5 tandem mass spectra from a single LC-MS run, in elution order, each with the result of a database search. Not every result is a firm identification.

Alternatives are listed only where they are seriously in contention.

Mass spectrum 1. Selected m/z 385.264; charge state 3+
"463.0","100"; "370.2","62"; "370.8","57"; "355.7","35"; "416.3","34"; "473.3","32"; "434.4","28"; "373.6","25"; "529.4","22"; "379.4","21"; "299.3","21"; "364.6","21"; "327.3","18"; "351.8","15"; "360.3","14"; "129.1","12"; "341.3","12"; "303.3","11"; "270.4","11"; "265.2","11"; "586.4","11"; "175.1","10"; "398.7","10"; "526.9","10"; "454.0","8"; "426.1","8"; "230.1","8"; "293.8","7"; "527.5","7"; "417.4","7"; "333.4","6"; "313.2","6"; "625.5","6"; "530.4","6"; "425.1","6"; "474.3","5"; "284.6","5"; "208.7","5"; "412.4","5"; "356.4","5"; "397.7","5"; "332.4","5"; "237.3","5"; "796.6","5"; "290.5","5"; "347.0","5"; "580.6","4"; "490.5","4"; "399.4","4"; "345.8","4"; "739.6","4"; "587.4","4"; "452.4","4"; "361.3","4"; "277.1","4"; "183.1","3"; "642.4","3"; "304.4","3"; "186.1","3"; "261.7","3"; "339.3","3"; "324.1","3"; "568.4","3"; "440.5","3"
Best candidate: TKK[+57.0215]PILLKR
Probability correct: 55%
Other candidates: TK[+57.0215]KPILLKR (prob. 5%); TKKPILLK[+57.0215]R (prob. 5%); something else (prob. 35%)
The peaks do not settle the modification site.
Precursor neutral mass: 1152.770 Da
Ion assignments under the best match:
"463.0","100" = y7++; "370.2","62" = y6++ or b6++; "370.8","57" = unassigned; "355.7","35" = unassigned; "416.3","34" = y3+; "473.3","32" = unassigned; "434.4","28" = unassigned; "373.6","25" = unassigned; "529.4","22" = y4+; "379.4","21" = precursor-H2O+++; "299.3","21" = unassigned; "364.6","21" = unassigned; "327.3","18" = b8+++; "351.8","15" = y8+++; "360.3","14" = unassigned; "129.1","12" = unassigned; "341.3","12" = unassigned; "303.3","11" = y2+; "270.4","11" = unassigned; "265.2","11" = y4++; "586.4","11" = unassigned; "175.1","10" = y1+; "398.7","10" = unassigned; "526.9","10" = y8++; "454.0","8" = unassigned; "426.1","8" = b7++; "230.1","8" = b2+; "293.8","7" = unassigned; "527.5","7" = unassigned; "417.4","7" = y3+ isotope; "333.4","6" = unassigned; "313.2","6" = unassigned; "625.5","6" = b5+; "530.4","6" = y4+ isotope; "425.1","6" = unassigned; "474.3","5" = unassigned; "284.6","5" = unassigned; "208.7","5" = unassigned; "412.4","5" = unassigned; "356.4","5" = unassigned; "397.7","5" = unassigned; "332.4","5" = unassigned; "237.3","5" = unassigned; "796.6","5" = unassigned; "290.5","5" = unassigned; "347.0","5" = unassigned; "580.6","4" = unassigned; "490.5","4" = b8++; "399.4","4" = unassigned; "345.8","4" = unassigned; "739.6","4" = y6+; "587.4","4" = unassigned; "452.4","4" = unassigned; "361.3","4" = unassigned; "277.1","4" = unassigned; "183.1","3" = unassigned; "642.4","3" = y5+; "304.4","3" = unassigned; "186.1","3" = unassigned; "261.7","3" = unassigned; "339.3","3" = unassigned; "324.1","3" = unassigned; "568.4","3" = unassigned; "440.5","3" = unassigned

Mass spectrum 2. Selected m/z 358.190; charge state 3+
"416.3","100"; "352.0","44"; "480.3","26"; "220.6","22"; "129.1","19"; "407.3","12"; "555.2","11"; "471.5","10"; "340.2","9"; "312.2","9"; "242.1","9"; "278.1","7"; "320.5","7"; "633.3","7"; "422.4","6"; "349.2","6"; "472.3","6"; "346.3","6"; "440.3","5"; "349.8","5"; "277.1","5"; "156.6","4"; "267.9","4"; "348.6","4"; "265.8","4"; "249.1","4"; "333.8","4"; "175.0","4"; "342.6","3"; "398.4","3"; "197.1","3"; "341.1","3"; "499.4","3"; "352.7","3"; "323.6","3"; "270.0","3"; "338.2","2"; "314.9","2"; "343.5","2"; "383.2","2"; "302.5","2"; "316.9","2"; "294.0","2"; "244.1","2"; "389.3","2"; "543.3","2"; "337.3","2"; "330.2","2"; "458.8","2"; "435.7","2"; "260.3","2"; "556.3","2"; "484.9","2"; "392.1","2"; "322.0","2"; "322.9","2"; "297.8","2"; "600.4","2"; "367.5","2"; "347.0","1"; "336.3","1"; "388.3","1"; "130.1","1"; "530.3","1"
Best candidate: LKFEN[+0.9840]GAHR
Probability correct: 99%
Other candidates: n/a
Share of listed intensity explained: 58%
Cleavages seen: 7 of 8
Protein match: Peptide chain release factor 1 (prfA, A6QIW2)
Precursor neutral mass: 1071.548 Da
Ion assignments:
"416.3","100" = y7++; "352.0","44" = precursor-H2O+++; "480.3","26" = y8++; "220.6","22" = y4++; "129.1","19" = unassigned; "407.3","12" = y7-H2O++; "555.2","11" = y5+; "471.5","10" = unassigned; "340.2","9" = unassigned; "312.2","9" = y2+; "242.1","9" = b2+; "278.1","7" = unassigned; "320.5","7" = unassigned; "633.3","7" = b5+; "422.4","6" = unassigned; "349.2","6" = unassigned; "472.3","6" = unassigned; "346.3","6" = unassigned; "440.3","5" = y4+; "349.8","5" = unassigned; "277.1","5" = unassigned; "156.6","4" = unassigned; "267.9","4" = unassigned; "348.6","4" = unassigned; "265.8","4" = unassigned; "249.1","4" = unassigned; "333.8","4" = unassigned; "175.0","4" = y1+; "342.6","3" = unassigned; "398.4","3" = unassigned; "197.1","3" = unassigned; "341.1","3" = unassigned; "499.4","3" = unassigned; "352.7","3" = unassigned; "323.6","3" = unassigned; "270.0","3" = unassigned; "338.2","2" = unassigned; "314.9","2" = unassigned; "343.5","2" = unassigned; "383.2","2" = y3+; "302.5","2" = unassigned; "316.9","2" = unassigned; "294.0","2" = unassigned; "244.1","2" = unassigned; "389.3","2" = unassigned; "543.3","2" = unassigned; "337.3","2" = unassigned; "330.2","2" = unassigned; "458.8","2" = unassigned; "435.7","2" = unassigned; "260.3","2" = unassigned; "556.3","2" = y5+ isotope; "484.9","2" = unassigned; "392.1","2" = unassigned; "322.0","2" = unassigned; "322.9","2" = unassigned; "297.8","2" = unassigned; "600.4","2" = unassigned; "367.5","2" = unassigned; "347.0","1" = unassigned; "336.3","1" = unassigned; "388.3","1" = unassigned; "130.1","1" = unassigned; "530.3","1" = unassigned

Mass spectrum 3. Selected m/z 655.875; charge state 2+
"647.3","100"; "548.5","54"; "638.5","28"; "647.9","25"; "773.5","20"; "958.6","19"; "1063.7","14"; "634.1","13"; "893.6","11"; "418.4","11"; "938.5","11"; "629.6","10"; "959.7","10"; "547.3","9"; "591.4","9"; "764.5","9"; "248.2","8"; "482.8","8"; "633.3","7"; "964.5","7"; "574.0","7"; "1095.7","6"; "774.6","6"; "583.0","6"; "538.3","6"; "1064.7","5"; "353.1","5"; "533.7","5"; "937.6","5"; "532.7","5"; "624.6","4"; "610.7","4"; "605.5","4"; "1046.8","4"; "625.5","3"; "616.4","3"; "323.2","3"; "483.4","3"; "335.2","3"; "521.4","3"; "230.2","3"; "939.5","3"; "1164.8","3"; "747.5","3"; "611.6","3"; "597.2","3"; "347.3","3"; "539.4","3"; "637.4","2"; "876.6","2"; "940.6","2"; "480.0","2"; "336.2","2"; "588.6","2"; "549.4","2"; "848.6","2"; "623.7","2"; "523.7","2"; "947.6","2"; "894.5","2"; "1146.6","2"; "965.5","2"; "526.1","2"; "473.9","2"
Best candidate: TNHK[+57.0215]LIEAVTK
Probability correct: 90%
Other candidates: n/a
Share of listed intensity explained: 63%
Cleavages seen: 9 of 10
Protein match: Large ribosomal subunit protein bL19 (rplS, A6QGE1)
Precursor neutral mass: 1309.735 Da
Ion assignments:
"647.3","100" = precursor-H2O++; "548.5","54" = y9++; "638.5","28" = unassigned; "647.9","25" = unassigned; "773.5","20" = y7+; "958.6","19" = y8+; "1063.7","14" = b9+; "634.1","13" = unassigned; "893.6","11" = b7+; "418.4","11" = y4+; "938.5","11" = unassigned; "629.6","10" = unassigned; "959.7","10" = y8+ isotope; "547.3","9" = y5+; "591.4","9" = unassigned; "764.5","9" = b6+; "248.2","8" = y2+; "482.8","8" = unassigned; "633.3","7" = unassigned; "964.5","7" = b8+; "574.0","7" = unassigned; "1095.7","6" = y9+; "774.6","6" = y7+ isotope; "583.0","6" = unassigned; "538.3","6" = b4+; "1064.7","5" = b9+ isotope; "353.1","5" = b3+; "533.7","5" = unassigned; "937.6","5" = unassigned; "532.7","5" = unassigned; "624.6","4" = unassigned; "610.7","4" = unassigned; "605.5","4" = y10++; "1046.8","4" = unassigned; "625.5","3" = unassigned; "616.4","3" = unassigned; "323.2","3" = unassigned; "483.4","3" = unassigned; "335.2","3" = b3-H2O+; "521.4","3" = b4-NH3+; "230.2","3" = y2-H2O+; "939.5","3" = unassigned; "1164.8","3" = b10+; "747.5","3" = b6-NH3+; "611.6","3" = unassigned; "597.2","3" = unassigned; "347.3","3" = y3+; "539.4","3" = b4+ isotope; "637.4","2" = unassigned; "876.6","2" = b7-NH3+; "940.6","2" = unassigned; "480.0","2" = y8++; "336.2","2" = unassigned; "588.6","2" = unassigned; "549.4","2" = unassigned; "848.6","2" = unassigned; "623.7","2" = unassigned; "523.7","2" = unassigned; "947.6","2" = b8-NH3+; "894.5","2" = b7+ isotope; "1146.6","2" = unassigned; "965.5","2" = b8+ isotope; "526.1","2" = unassigned; "473.9","2" = unassigned

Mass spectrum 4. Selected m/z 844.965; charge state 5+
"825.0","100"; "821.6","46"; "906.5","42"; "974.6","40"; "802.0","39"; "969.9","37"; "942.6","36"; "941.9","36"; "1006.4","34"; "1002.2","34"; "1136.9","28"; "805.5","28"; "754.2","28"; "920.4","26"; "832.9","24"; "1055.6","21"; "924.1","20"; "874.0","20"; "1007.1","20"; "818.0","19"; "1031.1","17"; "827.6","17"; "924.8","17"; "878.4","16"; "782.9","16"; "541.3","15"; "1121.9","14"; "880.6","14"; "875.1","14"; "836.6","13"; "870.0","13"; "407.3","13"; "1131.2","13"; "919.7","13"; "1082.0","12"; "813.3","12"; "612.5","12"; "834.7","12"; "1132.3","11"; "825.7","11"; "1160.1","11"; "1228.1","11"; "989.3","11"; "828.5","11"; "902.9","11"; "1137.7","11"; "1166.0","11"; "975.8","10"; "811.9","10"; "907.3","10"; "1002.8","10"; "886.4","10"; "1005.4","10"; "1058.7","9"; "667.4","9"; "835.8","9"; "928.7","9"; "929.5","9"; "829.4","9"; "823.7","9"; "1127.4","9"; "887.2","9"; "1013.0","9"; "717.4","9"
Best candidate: TPEEAALEHDDNNKNHYNENTRYEYDEDSNATHQR with an M+1 precursor
Probability correct: 55%
Other candidates: TPEEAALEHDDNNKNHYNEN[+0.9840]TRYEYDEDSNATHQR (prob. 10%); something else (prob. 35%)
Either deamidation, or the instrument picked a heavier isotope.
Precursor neutral mass: 4219.789 Da (M+1 peak)
Ion assignments under the best match:
"825.0","100" = unassigned; "821.6","46" = unassigned; "906.5","42" = unassigned; "974.6","40" = unassigned; "802.0","39" = unassigned; "969.9","37" = unassigned; "942.6","36" = unassigned; "941.9","36" = unassigned; "1006.4","34" = unassigned; "1002.2","34" = unassigned; "1136.9","28" = unassigned; "805.5","28" = unassigned; "754.2","28" = unassigned; "920.4","26" = unassigned; "832.9","24" = unassigned; "1055.6","21" = unassigned; "924.1","20" = unassigned; "874.0","20" = unassigned; "1007.1","20" = unassigned; "818.0","19" = unassigned; "1031.1","17" = unassigned; "827.6","17" = unassigned; "924.8","17" = unassigned; "878.4","16" = unassigned; "782.9","16" = b14++; "541.3","15" = y4+; "1121.9","14" = unassigned; "880.6","14" = unassigned; "875.1","14" = unassigned; "836.6","13" = unassigned; "870.0","13" = unassigned; "407.3","13" = y7++; "1131.2","13" = unassigned; "919.7","13" = unassigned; "1082.0","12" = unassigned; "813.3","12" = y7+ or b21+++; "612.5","12" = y5+; "834.7","12" = unassigned; "1132.3","11" = unassigned; "825.7","11" = unassigned; "1160.1","11" = unassigned; "1228.1","11" = unassigned; "989.3","11" = unassigned; "828.5","11" = unassigned; "902.9","11" = unassigned; "1137.7","11" = unassigned; "1166.0","11" = unassigned; "975.8","10" = unassigned; "811.9","10" = unassigned; "907.3","10" = unassigned; "1002.8","10" = unassigned; "886.4","10" = unassigned; "1005.4","10" = unassigned; "1058.7","9" = unassigned; "667.4","9" = unassigned; "835.8","9" = unassigned; "928.7","9" = unassigned; "929.5","9" = unassigned; "829.4","9" = unassigned; "823.7","9" = unassigned; "1127.4","9" = unassigned; "887.2","9" = unassigned; "1013.0","9" = unassigned; "717.4","9" = unassigned

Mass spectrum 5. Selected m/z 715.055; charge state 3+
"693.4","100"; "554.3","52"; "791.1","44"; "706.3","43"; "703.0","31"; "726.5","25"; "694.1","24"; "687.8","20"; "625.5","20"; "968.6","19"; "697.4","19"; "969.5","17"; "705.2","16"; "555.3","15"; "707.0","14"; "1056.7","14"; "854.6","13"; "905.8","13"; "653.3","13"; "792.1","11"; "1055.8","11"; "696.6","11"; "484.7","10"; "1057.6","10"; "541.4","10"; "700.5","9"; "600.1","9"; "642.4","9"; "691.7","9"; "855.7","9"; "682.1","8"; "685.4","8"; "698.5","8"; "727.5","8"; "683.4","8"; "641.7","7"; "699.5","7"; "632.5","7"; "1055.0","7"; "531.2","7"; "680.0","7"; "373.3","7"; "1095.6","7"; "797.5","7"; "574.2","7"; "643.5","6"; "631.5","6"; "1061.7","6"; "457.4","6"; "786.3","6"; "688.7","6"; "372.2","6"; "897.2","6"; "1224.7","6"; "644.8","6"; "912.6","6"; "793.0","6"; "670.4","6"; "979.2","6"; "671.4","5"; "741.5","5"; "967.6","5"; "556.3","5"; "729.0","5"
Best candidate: ANM[+15.9949]TKPVVGFIGGQTAPPGKR with an M+1 precursor
Probability correct: 99%
Other candidates: n/a
Share of listed intensity explained: 34%
Cleavages seen: 10 of 20
Protein match: Succinate--CoA ligase [ADP-forming] subunit alpha (sucD, P66866)
Precursor neutral mass: 2142.143 Da (M+1 peak)
Ion assignments:
"693.4","100" = unassigned; "554.3","52" = y5+; "791.1","44" = y16++; "706.3","43" = unassigned; "703.0","31" = unassigned; "726.5","25" = y7+; "694.1","24" = unassigned; "687.8","20" = unassigned; "625.5","20" = y6+; "968.6","19" = y10+; "697.4","19" = unassigned; "969.5","17" = unassigned; "705.2","16" = unassigned; "555.3","15" = y5+ isotope; "707.0","14" = unassigned; "1056.7","14" = unassigned; "854.6","13" = y8+; "905.8","13" = y18++; "653.3","13" = y19+++; "792.1","11" = unassigned; "1055.8","11" = unassigned; "696.6","11" = unassigned; "484.7","10" = y10++; "1057.6","10" = unassigned; "541.4","10" = y11++; "700.5","9" = unassigned; "600.1","9" = unassigned; "642.4","9" = b6-NH3+; "691.7","9" = unassigned; "855.7","9" = y8+ isotope; "682.1","8" = unassigned; "685.4","8" = unassigned; "698.5","8" = unassigned; "727.5","8" = y7+ isotope; "683.4","8" = unassigned; "641.7","7" = unassigned; "699.5","7" = unassigned; "632.5","7" = unassigned; "1055.0","7" = unassigned; "531.2","7" = unassigned; "680.0","7" = unassigned; "373.3","7" = unassigned; "1095.6","7" = unassigned; "797.5","7" = unassigned; "574.2","7" = unassigned; "643.5","6" = unassigned; "631.5","6" = unassigned; "1061.7","6" = b10+; "457.4","6" = y4+; "786.3","6" = unassigned; "688.7","6" = unassigned; "372.2","6" = unassigned; "897.2","6" = unassigned; "1224.7","6" = unassigned; "644.8","6" = b13++; "912.6","6" = unassigned; "793.0","6" = unassigned; "670.4","6" = unassigned; "979.2","6" = y19++; "671.4","5" = unassigned; "741.5","5" = unassigned; "967.6","5" = unassigned; "556.3","5" = unassigned; "729.0","5" = unassigned

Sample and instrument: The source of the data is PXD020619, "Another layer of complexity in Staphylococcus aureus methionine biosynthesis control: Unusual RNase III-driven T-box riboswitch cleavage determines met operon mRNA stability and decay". The sample comes from Staphylococcus aureus subsp. aureus str. Newman. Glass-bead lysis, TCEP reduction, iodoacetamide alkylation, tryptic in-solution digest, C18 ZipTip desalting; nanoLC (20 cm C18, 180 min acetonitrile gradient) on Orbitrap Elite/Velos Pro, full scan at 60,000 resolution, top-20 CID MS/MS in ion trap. Recorded for this sample: strain: Newman; material: cells; medium: chemically defined medium without methionine; treatment: methionine addition after methionine deprivation; dose: 10 mM methionine; time: 240 min after methionine addition; method: Orbitrap Elite, label-free. The digestion used trypsin. The peptide ions were fragmented by CID. Fragments were measured at unit resolution, so match them within 0.5 m/z.